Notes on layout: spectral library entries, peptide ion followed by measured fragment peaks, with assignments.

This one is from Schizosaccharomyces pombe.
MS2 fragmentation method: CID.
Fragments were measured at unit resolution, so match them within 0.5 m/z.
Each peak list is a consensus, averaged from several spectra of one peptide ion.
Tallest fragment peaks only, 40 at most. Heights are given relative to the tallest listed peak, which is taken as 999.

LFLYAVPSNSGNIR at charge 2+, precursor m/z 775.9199
402.50 14
495.30 15
509.10 13
544.40 24
546.30 17 y5
580.30 26 a5
594.20 60
608.30 75 b5
645.20 13
645.90 26 y12^2+
662.40 44
670.60 15
679.40 59 a6
689.60 15
703.70 15
707.40 527 b6
708.20 24
739.70 40
740.70 25
747.30 27 y7
748.70 13
749.80 28
757.20 56
758.10 28
760.10 16
763.10 22
764.00 30
766.00 48
826.40 17 y8-H2O
827.50 41
844.30 999 y8
845.40 44 y8 iso1
878.50 19
879.50 28
880.50 27
943.60 129 y9
1005.50 14 b9
1014.50 75 y10
1124.40 23
1177.60 45 y11
Chance of being right: 99%

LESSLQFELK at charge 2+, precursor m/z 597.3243
215.20 77 a2
243.10 178 b2
260.20 46 y2
458.70 178
459.40 49
467.40 62
495.20 53
496.40 382
530.40 46 b5
536.40 127 y4
543.50 44
544.50 52
560.80 115
561.90 136
567.10 45
570.20 72
570.90 131
574.90 45
578.90 148
579.60 242
582.10 56
584.90 68
585.60 66
587.00 67
588.20 999 p-H2O^2+
589.00 231
658.20 55 b6
664.30 160 y5
729.20 85
777.30 78
805.40 64 b7
864.50 98 y7
904.30 44
916.60 43
933.60 45 y8-H2O
934.50 44
951.50 961 y8
952.60 244 y8 iso1
990.50 45
991.50 134
Chance of being right: 99%

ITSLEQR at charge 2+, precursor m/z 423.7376
142.10 81
175.20 26 y1
187.20 115 a2
197.20 62 b2-H2O
215.20 224 b2
216.20 22
234.10 85
239.20 24
284.10 37 b3-H2O
303.20 81 y2
307.70 159 y5-H2O^2+
352.20 22
367.40 30 y6^2+
384.30 19
385.80 22
387.40 19
392.80 27
397.00 59
398.00 19
401.60 44
405.60 913
406.40 159
409.30 45
412.20 23
414.80 999 p-H2O^2+
432.20 88 y3
496.90 39
526.30 29 b5-H2O
535.00 40
544.00 22
545.50 66
546.40 22
605.30 52
609.40 55
614.30 268 y5-H2O
620.30 25
632.30 945 y5
633.30 160 y5 iso1
733.40 102 y6
734.40 22 y6 iso1
Chance of being right: 99%

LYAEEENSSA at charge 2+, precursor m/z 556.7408
175.10 163
177.30 100
264.10 105 y3
277.10 232 b2
283.30 98
360.10 189 y4-H2O
378.00 449 y4
383.10 131
411.90 80
427.70 136
458.80 220
477.20 626 b4
480.30 87
483.00 77
490.30 262
492.40 130
494.20 603
503.60 439
507.80 232
512.20 527
517.40 89
520.50 491
521.60 466
529.70 454
530.20 161
600.20 85
606.10 691 b5
618.10 112 y6-H2O
636.30 654 y6
671.50 99
731.10 113
735.20 999 b6
781.50 113
800.10 254
818.30 333
832.20 117 b7-NH3
849.60 546
918.20 148 b8-H2O
936.20 486 b8
1023.30 286 b9
Chance of being right: 99%

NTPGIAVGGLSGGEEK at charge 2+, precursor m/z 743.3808
465.20 29 b5-H2O
483.40 19
519.30 53 y5
536.30 29 b6-H2O
537.40 18
606.30 46 y6
635.90 999 y14^2+
637.40 24
649.30 97
650.30 115
653.20 40 b7
672.40 18
686.50 27 y15^2+
693.30 22 b8-NH3
707.40 28
710.40 28 b8
712.00 33
716.60 18
719.30 27 y7
721.70 18
724.30 20
725.50 90
733.80 140
734.60 42
776.50 56 y8
833.30 180 y9
834.30 33 y9 iso1
845.30 18
862.50 19 b10-H2O
880.50 24 b10
889.40 20
932.50 86 y10
933.60 24 y10 iso1
949.60 21 b11-H2O
967.40 31 b11
1003.30 144 y11
1004.50 32
1173.50 35 y13
1270.60 114 y14
1271.60 22 y14 iso1
Chance of being right: 99%

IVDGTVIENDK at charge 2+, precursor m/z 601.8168
185.20 69 a2
213.20 145 b2
328.30 97 b3
359.40 101
376.30 81 y3
441.20 200
470.30 79
486.40 114 b5
487.10 82
505.20 267 y4
549.30 81
557.50 66 a6
566.20 144
567.30 92
570.30 99
574.90 95
580.10 185
582.40 104
584.00 271
584.80 271
585.40 128 b6
587.60 78
589.30 133
590.00 125
591.40 89
592.70 999 p-H2O^2+
593.60 626
618.40 416 y5
619.50 67 y5 iso1
626.50 68
680.50 93 b7-H2O
698.50 109 b7
717.60 245 y6
778.80 70
818.60 112 y7
875.80 178
972.50 158 y9-H2O
973.40 76 y9-H2O iso1
990.50 785 y9
991.50 252 y9 iso1
Chance of being right: 99%